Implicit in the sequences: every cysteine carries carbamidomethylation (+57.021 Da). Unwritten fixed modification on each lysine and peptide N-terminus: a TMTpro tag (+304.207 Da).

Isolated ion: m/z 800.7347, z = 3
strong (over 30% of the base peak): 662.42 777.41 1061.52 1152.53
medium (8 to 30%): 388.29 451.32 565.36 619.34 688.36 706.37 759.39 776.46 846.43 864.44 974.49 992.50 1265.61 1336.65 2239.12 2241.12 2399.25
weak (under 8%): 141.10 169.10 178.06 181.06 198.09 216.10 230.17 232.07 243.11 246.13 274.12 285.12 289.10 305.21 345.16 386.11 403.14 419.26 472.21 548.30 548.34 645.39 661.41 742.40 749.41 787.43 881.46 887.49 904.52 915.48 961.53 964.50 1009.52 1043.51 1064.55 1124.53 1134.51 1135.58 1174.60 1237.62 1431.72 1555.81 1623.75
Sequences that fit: {"NEASASQCIACQNPNK": "almost certain, 99%"}
Modifications: only the fixed ones
Molecular formula: C85[13C]14H164N26[15N]4O34S2
Calculated mass: 2399.1819 Da
Intensity explained: 74%
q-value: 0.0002
Source protein: E3 SUMO-protein ligase RanBP2 (Ranbp2, A0A8I5YC36)
Protein positions: 1609-1624
Protein's organism: Rattus norvegicus
Stretches of unproven order: none
Explained peaks:
| m/z | ion |
|---|---|
| 198.09 | internal-SQ-H2O |
| 216.10 | internal-SQ |
| 232.07 | internal-AC |
| 243.11 | internal-QN |
| 246.13 | internal-CI-CO |
| 274.12 | internal-CI |
| 289.10 | internal-QC |
| 305.21 | cleaved tag |
| 345.16 | internal-CIA |
| 403.14 | internal-CQN |
| 419.26 | b(1) |
| 451.32 | y(1) |
| 548.30 | b(2) |
| 548.34 | y(2)-NH3 |
| 565.36 | y(2) |
| 619.34 | b(3) |
| 645.39 | y(3)-NH3 |
| 662.42 | y(3) |
| 688.36 | b(4)-H2O |
| 706.37 | b(4) |
| 749.41 | a(5) |
| 759.39 | b(5)-H2O |
| 776.46 | y(4) |
| 777.41 | b(5) |
| 846.43 | b(6)-H2O |
| 864.44 | b(6) |
| 887.49 | y(5)-NH3 |
| 904.52 | y(5) |
| 964.50 | a(7) |
| 974.49 | b(7)-H2O |
| 992.50 | b(7) |
| 1064.55 | y(6) |
| 1124.53 | a(8) |
| 1134.51 | b(8)-H2O |
| 1135.58 | y(7) |
| 1152.53 | b(8) |
| 1237.62 | a(9) |
| 1265.61 | b(9) |
| 1336.65 | b(10) |

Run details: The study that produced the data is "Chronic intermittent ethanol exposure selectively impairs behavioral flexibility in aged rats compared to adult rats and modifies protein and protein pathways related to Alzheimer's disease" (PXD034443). Sample species: Rattus norvegicus. The sample: material: hippocampus; time: aged (70 weeks old at start); tmt mix: ethanol gavage and water gavage rats; fraction: 20. The peptides come from proteins digested with trypsin. The spectra were recorded on Q Exactive HF.